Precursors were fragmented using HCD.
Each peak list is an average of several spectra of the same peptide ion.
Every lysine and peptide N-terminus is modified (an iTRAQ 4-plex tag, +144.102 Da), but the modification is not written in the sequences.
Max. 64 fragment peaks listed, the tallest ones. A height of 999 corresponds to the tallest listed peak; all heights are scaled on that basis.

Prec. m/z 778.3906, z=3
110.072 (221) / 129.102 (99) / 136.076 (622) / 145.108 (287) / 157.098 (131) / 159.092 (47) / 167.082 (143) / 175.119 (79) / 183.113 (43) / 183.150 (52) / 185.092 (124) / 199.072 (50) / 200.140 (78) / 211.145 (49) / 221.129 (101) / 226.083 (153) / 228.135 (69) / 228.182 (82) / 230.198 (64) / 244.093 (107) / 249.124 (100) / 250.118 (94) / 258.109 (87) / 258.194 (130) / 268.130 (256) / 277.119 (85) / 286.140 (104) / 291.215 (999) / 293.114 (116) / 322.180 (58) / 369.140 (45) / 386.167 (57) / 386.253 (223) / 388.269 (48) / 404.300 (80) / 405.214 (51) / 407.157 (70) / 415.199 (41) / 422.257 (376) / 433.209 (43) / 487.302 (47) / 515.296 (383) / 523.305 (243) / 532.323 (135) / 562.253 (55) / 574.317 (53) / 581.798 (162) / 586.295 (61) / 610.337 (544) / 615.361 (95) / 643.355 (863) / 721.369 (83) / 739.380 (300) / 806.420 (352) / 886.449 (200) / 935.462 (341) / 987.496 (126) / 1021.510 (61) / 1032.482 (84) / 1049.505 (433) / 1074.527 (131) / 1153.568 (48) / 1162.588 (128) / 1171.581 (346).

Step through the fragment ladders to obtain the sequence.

Taking the precursor at m/z 778.3906 with its charge of 3+, we get a neutral mass of 2332.150 Da.

y ions in order from the C-terminus, measured from water plus a proton (19.018):
y1 291.215: +272.197 = K(+144.10)
y2 422.257: +131.042 = M
y3 523.305: +101.048 = T
y4 610.337: +87.032 = S
y5 739.380: +129.043 = E
y6 886.449: +147.069 = F
y7 987.496: +101.047 = T
y8 1074.527: +87.031 = S
y9 1171.581: +97.054 = P
Difference between MH+ and the last y ion: 1161.58 = an unresolved gap

Here is the b series, read from the N-terminus and starting from a proton (1.007):
b1 258.194: +257.187 = L/I with the terminal +144.10
b2 386.253: +128.059 = Q
b3 515.296: +129.043 = E
b4 643.355: +128.059 = Q
b5 806.420: +163.065 = Y
b6 935.462: +129.042 = E
b7 1049.505: +114.043 = N
b8 1162.588: +113.083 = L/I

Matched peptide: IQEQYENLPSTFESTMK. Calculated mass: 2332.150 Da. Note that the steps do not separate L from I.

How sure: very high
Fragment matches:
mz,ion
291.215,y1 +K
422.257,y2 +M
523.305,y3 +T
610.337,y4 +S
739.380,y5 +E
886.449,y6 +F
987.496,y7 +T
1074.527,y8 +S
1171.581,y9 +P
586.295,y9++
258.194,b1 +I
386.253,b2 +Q
515.296,b3 +E
643.355,b4 +Q
806.420,b5 +Y
935.462,b6 +E
1049.505,b7 +N
1162.588,b8 +L
721.369,y5-H2O
1153.568,y9-H2O
1032.482,b7-NH3
230.198,a1
487.302,a3
615.361,a4
1021.510,a7
157.098,int. PS-CO
167.082,int. PS-H2O
183.150,int. LP-CO
185.092,int. PS
200.140,int. NL-CO
211.145,int. LP
221.129,int. TF-CO
226.083,int. EN-H2O
228.135,int. NL
244.093,int. EN
249.124,int. TF
258.109,int. QE
268.130,int. PST-H2O
277.119,int. FE
286.140,int. PST
293.114,int. YE
386.167,int. QEQ
407.157,int. YEN
433.209,int. PSTF
562.253,int. PSTFE
136.076,Y immonium
145.108,tag ion